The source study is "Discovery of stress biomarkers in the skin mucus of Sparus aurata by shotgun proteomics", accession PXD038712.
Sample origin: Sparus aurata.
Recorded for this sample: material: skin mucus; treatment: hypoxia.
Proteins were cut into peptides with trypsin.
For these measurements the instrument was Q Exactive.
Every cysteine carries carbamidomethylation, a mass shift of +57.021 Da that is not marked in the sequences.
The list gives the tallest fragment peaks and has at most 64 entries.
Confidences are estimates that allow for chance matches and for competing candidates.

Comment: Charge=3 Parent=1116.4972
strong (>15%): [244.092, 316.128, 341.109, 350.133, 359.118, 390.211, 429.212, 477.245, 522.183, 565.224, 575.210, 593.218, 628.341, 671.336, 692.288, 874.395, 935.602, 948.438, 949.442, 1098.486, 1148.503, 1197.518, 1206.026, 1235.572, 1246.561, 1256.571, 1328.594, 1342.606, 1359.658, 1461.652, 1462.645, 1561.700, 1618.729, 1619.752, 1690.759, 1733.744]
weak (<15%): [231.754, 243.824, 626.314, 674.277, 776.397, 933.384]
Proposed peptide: N(deam)GADYAVFVNTGQEFDGSDSGARPDEAVSWGK - 0.90
PTMs: deamidation on N1
Formula: C144H207N39O54
Backbone bonds with an ion: 13 of 31
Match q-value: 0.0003
Measured neutral mass: 3346.470 Da
Ions assigned: 390.211 = y3, 477.245 = y4, 776.397 = y7, 1359.658 = y13, 1561.700 = y15, 1618.729 = y16, 1733.744 = y17, 1148.503 = y22(2+), 1328.594 = y25(2+), 244.092 = b3, 359.118 = b4, 522.183 = b5, 593.218 = b6, 692.288 = b7, 874.395 = y8-NH3, 671.336 = y13-H2O(2+), 1246.561 = y24-NH3(2+), 341.109 = b4-H2O, 575.210 = b6-H2O, 674.277 = b7-H2O, 565.224 = a6, 350.133 = internal-ADY